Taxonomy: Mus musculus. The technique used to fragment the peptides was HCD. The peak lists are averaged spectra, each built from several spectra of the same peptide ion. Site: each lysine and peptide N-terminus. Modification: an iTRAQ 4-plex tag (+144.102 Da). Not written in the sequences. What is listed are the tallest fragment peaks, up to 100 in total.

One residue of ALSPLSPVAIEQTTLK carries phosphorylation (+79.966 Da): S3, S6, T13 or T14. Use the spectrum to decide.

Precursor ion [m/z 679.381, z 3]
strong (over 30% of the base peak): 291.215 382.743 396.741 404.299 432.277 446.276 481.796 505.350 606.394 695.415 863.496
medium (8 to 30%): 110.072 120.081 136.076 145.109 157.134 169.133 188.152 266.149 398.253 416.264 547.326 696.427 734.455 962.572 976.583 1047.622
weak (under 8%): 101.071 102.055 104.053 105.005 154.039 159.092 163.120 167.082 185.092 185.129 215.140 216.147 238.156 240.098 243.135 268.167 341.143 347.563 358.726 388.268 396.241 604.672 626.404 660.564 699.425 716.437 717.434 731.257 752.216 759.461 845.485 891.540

Modified at S6: ALSPLS(ph)PVAIEQTTLK. Checked against b3+ at 416.264 and b5+ at 626.404: S6 fits, no fit for S3. When tested against y4+ at 606.394, y5+ at 734.455 and y6+ at 863.496, the placement at S6 holds and the placement at T13 does not. A modification at S6 accounts for y3+ at 505.350, y4+ at 606.394 and y6+ at 863.496, whereas one at T14 does not.

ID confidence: 99%
Peak identities:
291.215	y1+
695.415	b6-H3PO4+
404.299	y2+
505.350	y3+
606.394	y4+
863.496	y6+
734.455	y5+
416.264	b3+
1047.622	y8+
962.572	b9-H3PO4+
398.253	b3-H2O+
976.583	y7+
157.134	AI-CO internal
696.427	b6-H3PO4+ iso1
188.152	a1+
145.109	intact tag
717.434	y5-NH3+
626.404	b5+
102.055	imm. E
891.540	b8-H3PO4+
358.726	y5-H2O++
185.129	AI internal
101.071	imm. Q
845.485	y6-H2O+
216.147	b1+
215.140	TL internal
243.135	IE internal
185.092	SP internal
388.268	a3+
716.437	y5-H2O+
268.167	PVA internal
167.082	SP-H2O internal